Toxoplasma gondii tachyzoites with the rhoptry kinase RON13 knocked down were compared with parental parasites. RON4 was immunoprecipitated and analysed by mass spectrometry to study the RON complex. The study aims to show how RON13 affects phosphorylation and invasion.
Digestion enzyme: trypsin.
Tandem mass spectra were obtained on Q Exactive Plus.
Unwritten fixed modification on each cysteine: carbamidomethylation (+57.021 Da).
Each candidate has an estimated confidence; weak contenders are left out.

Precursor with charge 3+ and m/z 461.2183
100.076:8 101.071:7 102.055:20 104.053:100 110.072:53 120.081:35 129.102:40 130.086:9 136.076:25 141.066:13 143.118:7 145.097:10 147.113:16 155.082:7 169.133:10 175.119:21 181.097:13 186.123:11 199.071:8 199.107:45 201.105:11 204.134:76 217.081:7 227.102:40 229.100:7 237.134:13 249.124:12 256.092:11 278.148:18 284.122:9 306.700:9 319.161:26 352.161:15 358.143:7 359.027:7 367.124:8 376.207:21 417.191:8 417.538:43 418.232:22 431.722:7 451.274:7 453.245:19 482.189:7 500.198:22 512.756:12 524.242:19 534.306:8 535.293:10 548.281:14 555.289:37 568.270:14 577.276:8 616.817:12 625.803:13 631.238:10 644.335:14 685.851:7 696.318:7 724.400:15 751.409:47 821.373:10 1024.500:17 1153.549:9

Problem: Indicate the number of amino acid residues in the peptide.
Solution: Number of residues: 13.

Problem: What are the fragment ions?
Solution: 147.113 (y1 +K), 204.134 (y2 +G), 319.161 (y3 +D), 418.232 (y4 +V), 555.289 (y5 +H), 278.148 (y5++), 751.409 (y7 +PV), 376.207 (y7++), 1024.500 (y10 +GSE), 512.756 (y10++), 1153.549 (y11 +E), 577.276 (y11++), 625.803 (y12++ +P), 417.538 (y12+++), 229.100 (b2 +MP), 358.143 (b3 +E), 631.238 (b6 +GSE), 129.102 (y1-H2O), 130.086 (y1-NH3), 186.123 (y2-H2O), 431.722 (y8-H2O++), 568.270 (y11-H2O++), 201.105 (a2), 199.071 (internal SE-H2O), 199.107 (internal PE-CO), 217.081 (internal SE), 227.102 (internal PE), 237.134 (internal VH), 284.122 (internal PEG), 352.161 (internal HVD), 500.198 (internal PEGSE), 548.281 (internal PVHVD), 102.055 (Imm-E), 104.053 (Imm-M), 110.072 (Imm-H)

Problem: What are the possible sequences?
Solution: {"MPEGSEPVHVDGK": 0.99}